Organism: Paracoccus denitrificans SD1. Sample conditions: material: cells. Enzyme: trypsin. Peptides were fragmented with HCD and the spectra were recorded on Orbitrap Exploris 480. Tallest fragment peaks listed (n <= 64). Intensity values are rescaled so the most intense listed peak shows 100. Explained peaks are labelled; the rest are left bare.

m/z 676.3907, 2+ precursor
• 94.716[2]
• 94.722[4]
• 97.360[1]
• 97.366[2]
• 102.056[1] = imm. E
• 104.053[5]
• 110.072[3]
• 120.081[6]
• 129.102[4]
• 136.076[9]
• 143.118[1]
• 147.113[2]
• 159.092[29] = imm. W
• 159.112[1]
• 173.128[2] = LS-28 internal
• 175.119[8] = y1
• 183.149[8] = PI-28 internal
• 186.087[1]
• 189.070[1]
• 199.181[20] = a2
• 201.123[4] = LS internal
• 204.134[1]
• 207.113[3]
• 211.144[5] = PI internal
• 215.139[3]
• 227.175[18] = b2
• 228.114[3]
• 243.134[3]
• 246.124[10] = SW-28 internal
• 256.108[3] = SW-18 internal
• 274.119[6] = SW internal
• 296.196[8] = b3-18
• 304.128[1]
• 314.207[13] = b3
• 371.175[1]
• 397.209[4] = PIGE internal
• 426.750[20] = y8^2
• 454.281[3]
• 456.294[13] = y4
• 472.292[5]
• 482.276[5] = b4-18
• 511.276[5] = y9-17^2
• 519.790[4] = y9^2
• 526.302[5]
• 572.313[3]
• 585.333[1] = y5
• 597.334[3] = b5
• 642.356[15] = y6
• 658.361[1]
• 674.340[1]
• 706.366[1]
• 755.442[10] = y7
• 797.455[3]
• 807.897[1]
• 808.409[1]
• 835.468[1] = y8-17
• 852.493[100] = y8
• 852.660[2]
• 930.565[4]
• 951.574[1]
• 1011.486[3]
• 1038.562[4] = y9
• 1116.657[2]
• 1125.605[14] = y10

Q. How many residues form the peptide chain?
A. Its length is 12 residues.

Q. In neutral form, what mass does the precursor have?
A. That works out to 1350.767 Da: (m/z − 1.00728) × 2.

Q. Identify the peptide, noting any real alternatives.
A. LLSWPIGEPAIR [99%]

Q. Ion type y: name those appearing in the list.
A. y1, y4, y5, y6, y7, y8, y9 and y10.

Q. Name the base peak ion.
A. m/z 852.493 represents y8, namely the last 8 residues (PIGEPAIR), charge 1+.

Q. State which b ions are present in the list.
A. b2, b3 and b5.

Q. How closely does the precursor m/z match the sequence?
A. The deviation from the calculated m/z of 676.3903 is +0.6 ppm.